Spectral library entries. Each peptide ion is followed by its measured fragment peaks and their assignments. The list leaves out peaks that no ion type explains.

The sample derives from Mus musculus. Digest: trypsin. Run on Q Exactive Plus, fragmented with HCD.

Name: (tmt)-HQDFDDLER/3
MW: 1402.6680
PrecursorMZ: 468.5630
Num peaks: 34
101.071 29 imm Q
102.055 7 imm E
110.072 14 imm H
112.087 5 imm R-NH3
120.081 83 imm F
158.092 14 y1-NH3
175.119 71 y1
184.118 43 b1++
230.170 80 intact tag
235.108 15 int DF-CO
243.134 5 int LE
244.093 7 int QD
248.147 36 b2++
263.102 7 int DF
287.135 9 y2-NH3
297.148 42 b3-NH3++
304.161 15 y2
305.661 79 b3++
339.234 26 a1
367.229 100 b1
378.129 9 int DFD
417.246 50 y3
428.195 8 b5-NH3++
462.887 7 precursor-NH3+++
485.710 5 b6-NH3++
494.222 5 b6++
495.288 13 b2
510.226 6 y8-H2O++
532.272 49 y4
593.289 5 b3-NH3
610.315 27 b3
647.299 38 y5
794.369 21 y6
909.391 11 y7
Match confidence: 99%

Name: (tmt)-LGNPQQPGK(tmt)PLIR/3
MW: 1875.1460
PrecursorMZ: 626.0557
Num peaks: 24
158.092 5 y1-NH3
175.118 30 y1
230.169 100 intact tag
315.257 10 a1
343.252 12 b1
354.176 6 int PQQ
400.273 10 b2
486.321 11 a3
498.338 11 y4
505.337 18 y7++
512.336 7 int PGK(tmt)
514.316 66 b3
620.377 11 precursor-NH3+++
681.925 10 y10++
689.908 5 b9++
690.410 5 b9++ iso1
722.470 4 int PGK(tmt)PL
738.432 6 b10++
739.429 14 b5
767.451 5 y12++
867.477 6 b6
992.634 4 y7-NH3
1009.666 34 y7
1137.720 4 y8
Match confidence: 99%

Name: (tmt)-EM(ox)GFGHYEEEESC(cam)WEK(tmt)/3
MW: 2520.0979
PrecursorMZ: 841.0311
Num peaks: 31
102.055 6 imm E
110.071 100 imm H
120.080 14 imm F
136.075 51 imm Y
159.091 9 imm W
230.169 56 intact tag
241.081 9 int EE-H2O
259.091 11 int EE
265.116 8 int YE-CO
293.111 10 int YE
301.128 6 int HY
331.216 10 a1
359.211 11 b1
376.273 63 y1
452.710 48 b6++
487.303 6 y2-H2O
505.315 42 y2
534.240 11 b7++
563.267 6 b3
598.762 21 b8++
646.335 13 b4-CH4SO
663.282 12 b9++
663.784 12 b9++ iso1
691.393 33 y3
703.357 39 b5-CH4SO
710.333 12 b4
727.802 7 b10++
767.355 27 b5
851.423 16 y4
904.412 11 b6
938.455 25 y5
Match confidence: 90%

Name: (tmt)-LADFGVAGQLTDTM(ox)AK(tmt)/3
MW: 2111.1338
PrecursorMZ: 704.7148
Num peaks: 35
101.071 11 imm Q
120.081 14 imm F
186.087 18 int GQ
197.128 6 int LT-H2O
215.138 6 int LT
217.081 8 int TD
230.169 43 intact tag
249.089 3 int TM(ox)
257.123 18 int AGQ
265.677 5 y3-CH4SO++
297.677 4 y3++
315.258 5 a1
343.253 12 b1
348.200 4 y4++
376.274 60 y1
414.290 7 b2
447.311 54 y2
529.317 34 b3
530.349 16 y3-CH4SO
594.346 13 y3
631.395 23 y4-CH4SO
676.385 13 b4
677.379 3 y4-H2O
695.394 10 y4
733.405 100 b5
746.422 20 y5-CH4SO
804.479 17 a6
810.420 10 y5
832.473 56 b6
847.469 23 y6-CH4SO
903.510 21 b7
911.466 13 y6
960.536 18 b8
1060.593 4 a9
1088.590 17 b9
Match confidence: 99%

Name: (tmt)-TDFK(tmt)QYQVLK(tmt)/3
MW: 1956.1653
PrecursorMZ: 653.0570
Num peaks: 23
101.071 4 imm Q
120.081 15 imm F
136.075 17 imm Y
230.170 100 intact tag
303.222 5 a1
331.217 5 b1
376.275 37 y1
446.243 14 b2
475.787 4 b4++
489.358 11 y2
539.817 7 b5++
588.427 8 y3
621.351 4 b6++
621.856 4 b6++ iso1
647.388 5 precursor-NH3+++
685.377 8 b7++
685.878 11 b7++ iso1
716.483 4 y4
734.912 4 b8++
735.414 5 b8++ iso1
756.465 5 y8++
756.969 7 y8++ iso1
879.550 4 y5
Match confidence: 99%